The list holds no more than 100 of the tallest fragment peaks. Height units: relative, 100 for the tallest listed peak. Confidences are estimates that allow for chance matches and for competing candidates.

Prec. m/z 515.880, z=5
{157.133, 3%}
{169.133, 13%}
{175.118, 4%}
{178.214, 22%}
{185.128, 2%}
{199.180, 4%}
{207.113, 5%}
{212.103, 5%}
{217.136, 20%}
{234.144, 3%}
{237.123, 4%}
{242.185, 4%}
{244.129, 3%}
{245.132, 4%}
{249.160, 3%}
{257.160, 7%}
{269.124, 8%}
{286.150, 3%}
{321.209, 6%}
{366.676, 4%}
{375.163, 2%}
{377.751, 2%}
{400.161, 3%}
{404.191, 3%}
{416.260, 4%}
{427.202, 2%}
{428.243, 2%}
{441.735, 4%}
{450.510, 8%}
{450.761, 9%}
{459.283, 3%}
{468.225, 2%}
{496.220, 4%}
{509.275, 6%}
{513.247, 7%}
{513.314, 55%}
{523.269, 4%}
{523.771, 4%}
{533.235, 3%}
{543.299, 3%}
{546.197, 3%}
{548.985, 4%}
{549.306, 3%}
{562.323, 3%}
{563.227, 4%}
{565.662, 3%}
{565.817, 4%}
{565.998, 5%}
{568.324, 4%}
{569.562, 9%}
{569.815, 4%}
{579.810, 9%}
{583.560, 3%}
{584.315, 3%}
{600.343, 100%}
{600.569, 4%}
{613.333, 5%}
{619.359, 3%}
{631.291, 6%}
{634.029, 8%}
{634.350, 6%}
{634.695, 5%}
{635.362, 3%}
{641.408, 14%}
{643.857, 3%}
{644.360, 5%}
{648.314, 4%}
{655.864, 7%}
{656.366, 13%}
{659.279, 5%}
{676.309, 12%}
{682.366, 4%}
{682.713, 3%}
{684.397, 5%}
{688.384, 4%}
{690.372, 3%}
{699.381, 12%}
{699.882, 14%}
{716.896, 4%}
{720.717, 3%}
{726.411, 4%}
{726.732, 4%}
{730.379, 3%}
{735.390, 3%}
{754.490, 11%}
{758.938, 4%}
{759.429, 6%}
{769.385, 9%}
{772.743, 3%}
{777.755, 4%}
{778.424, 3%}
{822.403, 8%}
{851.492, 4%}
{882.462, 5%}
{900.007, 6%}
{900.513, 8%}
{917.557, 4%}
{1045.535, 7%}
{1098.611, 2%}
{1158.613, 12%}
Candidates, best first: {"IMGPNYTPGKK[GG]EDLYLKPIQR": "60%", "IMGPNYTPGK[GG]KEDLYLKPIQR": "35%"}
The site of the modification is ambiguous.
Protein: Elongation factor 2 (EEF2, P13639)
Marked peaks (top candidate):
- y1, 175.118
- y3, 416.260
- y4, 513.314
- y4^2+, 257.160
- y5, 641.408
- y5^2+, 321.209
- y6, 754.490
- y6^2+, 377.751
- y7, 917.557
- y7^2+, 459.283
- y11^2+, 758.938
- y12^3+, 548.985
- y13^2+, 851.492
- y14^2+, 900.007
- y14^3+, 600.343
- y15^3+, 634.029
- y16^3+, 688.384
- y19^3+, 777.755
- b2, 245.132
- b5, 513.247
- b6, 676.309
- b18^3+, 720.717
- y2-17, 286.150
- y7-17, 900.513
- y7-17^2+, 450.761
- b5-17, 496.220
- b6-17, 659.279
- a2, 217.136
- a6, 648.314
- int. PN, 212.103
- int. LK, 242.185
- int. GPN, 269.124
- int. PGKK[GG]ED, 769.385

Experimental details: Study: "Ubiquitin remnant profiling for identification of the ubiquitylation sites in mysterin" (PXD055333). Taxon: Homo sapiens. Recorded for this sample: strain: HEK293T; material: cells; genotype: mysterin wild type overexpression; extract: K-ε-GG ubiquitin remnant peptide enrichment. For digestion, trypsin was used. Instrument: Orbitrap Fusion Lumos (fragmentation by HCD).